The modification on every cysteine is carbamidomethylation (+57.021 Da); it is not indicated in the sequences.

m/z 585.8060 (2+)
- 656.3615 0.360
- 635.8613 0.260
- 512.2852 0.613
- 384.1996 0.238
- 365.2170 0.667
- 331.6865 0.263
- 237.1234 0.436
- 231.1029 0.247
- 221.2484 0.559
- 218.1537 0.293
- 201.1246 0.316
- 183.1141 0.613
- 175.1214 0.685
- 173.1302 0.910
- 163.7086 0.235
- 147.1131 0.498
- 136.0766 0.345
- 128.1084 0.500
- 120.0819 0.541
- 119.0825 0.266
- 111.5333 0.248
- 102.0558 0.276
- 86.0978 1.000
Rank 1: VTEDTLFFAK
Probability: 0.99
Close rivals: -
Modifications: none; Molecular formula: C55H83N11O17; Matched intensity: 55%; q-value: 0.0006; From protein: UDP-N-acetylmuramoyl-L-alanyl-D-glutamate--L-lysine ligase (murE, Q04JL8); Measured neutral mass: 1169.597 Da; Order not shown by the fragments: V1-T2, E3-L6
Peak assignments:
m/z 86.0978: imm(L/I)
m/z 173.1302: a2
m/z 365.2170: y3
m/z 183.1141: b2-H2O
m/z 512.2852: y4
m/z 120.0819: imm(F)
m/z 147.1131: y1
m/z 201.1246: b2
m/z 218.1537: y2
m/z 102.0558: imm(E)

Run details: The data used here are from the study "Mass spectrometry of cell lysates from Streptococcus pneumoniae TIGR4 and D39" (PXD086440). Organisms in this study: Streptococcus pneumoniae TIGR4 and Streptococcus pneumoniae D39. Conditions of this sample: strain: TIGR4; genotype: wild type; material: cell lysate; extract: size-exclusion fractions 4-5, >10 kDa, SDS-PAGE band. Digestion: trypsin. The peptides were measured on Q Exactive HF.